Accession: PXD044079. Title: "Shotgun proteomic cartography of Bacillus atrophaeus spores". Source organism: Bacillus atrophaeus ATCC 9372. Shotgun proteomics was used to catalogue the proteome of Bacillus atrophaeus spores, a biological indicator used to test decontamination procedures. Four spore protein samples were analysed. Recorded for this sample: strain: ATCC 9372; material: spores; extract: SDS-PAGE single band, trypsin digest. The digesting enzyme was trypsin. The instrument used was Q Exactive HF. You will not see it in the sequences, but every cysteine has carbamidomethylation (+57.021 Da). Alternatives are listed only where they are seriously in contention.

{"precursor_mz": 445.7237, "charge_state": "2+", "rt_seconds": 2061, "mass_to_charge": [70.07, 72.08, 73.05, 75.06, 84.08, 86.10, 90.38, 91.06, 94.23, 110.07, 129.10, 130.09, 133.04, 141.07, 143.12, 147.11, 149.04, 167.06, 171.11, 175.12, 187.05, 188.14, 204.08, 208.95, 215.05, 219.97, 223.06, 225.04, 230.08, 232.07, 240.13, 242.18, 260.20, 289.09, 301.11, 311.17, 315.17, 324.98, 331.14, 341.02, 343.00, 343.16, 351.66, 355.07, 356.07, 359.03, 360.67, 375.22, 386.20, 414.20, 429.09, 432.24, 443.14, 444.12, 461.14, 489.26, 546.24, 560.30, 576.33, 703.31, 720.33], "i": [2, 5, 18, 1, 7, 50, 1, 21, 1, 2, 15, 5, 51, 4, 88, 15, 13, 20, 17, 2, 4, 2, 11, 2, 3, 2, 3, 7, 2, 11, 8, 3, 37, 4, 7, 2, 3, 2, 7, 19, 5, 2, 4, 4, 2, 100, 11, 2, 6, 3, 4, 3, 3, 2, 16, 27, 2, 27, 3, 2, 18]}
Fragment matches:
84.08,imm(K-NH3)
86.10,imm(L/I)
129.10,y1-H2O
130.09,y1-NH3
133.04,imm(C(cam))
143.12,a2
147.11,y1
171.11,b2
204.08,CA-CO internal
230.08,GGD internal
232.07,CA internal
242.18,y2-H2O
260.20,y2
289.09,CAG internal
301.11,AGGD internal
331.14,b3
343.16,GGDI internal
351.66,y7-H2O++
360.67,y7++
375.22,y3
432.24,y4
489.26,y5
560.30,y6
703.31,y7-NH3
720.33,y7
Candidate: GLCAGGDIK, probability 0.99
Modifications: only the fixed ones | Elemental formula: C36H63N11O13S | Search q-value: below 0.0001 | Taxon: Bacillus atrophaeus | Order taken from the database: G1-L2